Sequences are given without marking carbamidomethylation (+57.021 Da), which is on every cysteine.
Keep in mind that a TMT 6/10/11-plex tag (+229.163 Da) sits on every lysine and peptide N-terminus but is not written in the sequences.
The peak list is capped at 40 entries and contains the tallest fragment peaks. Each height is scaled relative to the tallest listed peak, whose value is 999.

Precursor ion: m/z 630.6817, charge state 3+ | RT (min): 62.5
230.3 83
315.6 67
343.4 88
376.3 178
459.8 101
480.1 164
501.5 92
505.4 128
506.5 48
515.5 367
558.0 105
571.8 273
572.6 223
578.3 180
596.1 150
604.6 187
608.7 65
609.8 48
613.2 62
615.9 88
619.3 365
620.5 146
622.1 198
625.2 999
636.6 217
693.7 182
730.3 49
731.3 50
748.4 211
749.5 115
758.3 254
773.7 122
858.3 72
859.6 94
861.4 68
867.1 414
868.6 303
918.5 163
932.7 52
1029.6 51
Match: DRELSQALENEK
Probability: 99%
Molecular formula: C74[13C]8H138N20[15N]2O28
Precursor mass error: -1.4 ppm
Species: Mus musculus
Order not fixed by the main ion series: L4-Q6
Annotated peaks: 315.6 b3 2+, 376.3 y1, 480.1 b6 2+, 501.5 b2, 505.4 y2, 506.5 y2 isotope, 515.5 b7 2+, 571.8 b8 2+, 613.2 b3-NH3, 619.3 y3, 620.5 y3 isotope, 636.6 b9 2+, 693.7 b10 2+, 730.3 y4-H2O, 731.3 y4-NH3, 748.4 y4, 749.5 y4 isotope, 758.3 b11 2+, 773.7 y11 2+, 861.4 y5, 932.7 y6, 1029.6 b7

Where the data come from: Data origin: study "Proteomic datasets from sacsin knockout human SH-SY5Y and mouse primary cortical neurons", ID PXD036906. Material from Mus musculus was analysed. Enzyme: trypsin. Fragmented using CID. Fragment masses are of low resolution, good to about 0.5 m/z.